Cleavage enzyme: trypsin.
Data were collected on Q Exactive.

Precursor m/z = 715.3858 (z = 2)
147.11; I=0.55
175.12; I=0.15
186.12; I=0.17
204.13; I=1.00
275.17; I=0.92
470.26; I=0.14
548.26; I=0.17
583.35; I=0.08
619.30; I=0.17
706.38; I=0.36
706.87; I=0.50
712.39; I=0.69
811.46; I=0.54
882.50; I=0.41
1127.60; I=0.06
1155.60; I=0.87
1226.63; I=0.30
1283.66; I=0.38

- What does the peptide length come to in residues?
  Length: 14 residues.

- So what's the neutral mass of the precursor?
  1428.757 Da, calculated as (m/z − 1.00728) × 2.

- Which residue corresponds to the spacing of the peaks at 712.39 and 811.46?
  The two peaks differ by 99.07; this matches valine (V), residue mass 99.07.

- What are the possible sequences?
  RAELIEVAGSEAGK - confident

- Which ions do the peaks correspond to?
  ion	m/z
y1	147.11
y2-H2O	186.12
y2	204.13
y3	275.17
b4	470.26
y6	548.26
b5	583.35
y7	619.30
precursor-H2O^2+	706.38
precursor-NH3^2+	706.87
b6	712.39
b7	811.46
b8	882.50
a11	1127.60
b11	1155.60
b12	1226.63
b13	1283.66

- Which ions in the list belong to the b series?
  b4, b5, b6, b7, b8, b11, b12 and b13.

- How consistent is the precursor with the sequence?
  The calculated m/z equals 715.3859; accordingly, the error equals -0.1 ppm.

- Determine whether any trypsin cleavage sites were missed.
  The count is 1, after R1.

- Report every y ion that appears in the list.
  y1, y2, y3, y6 and y7.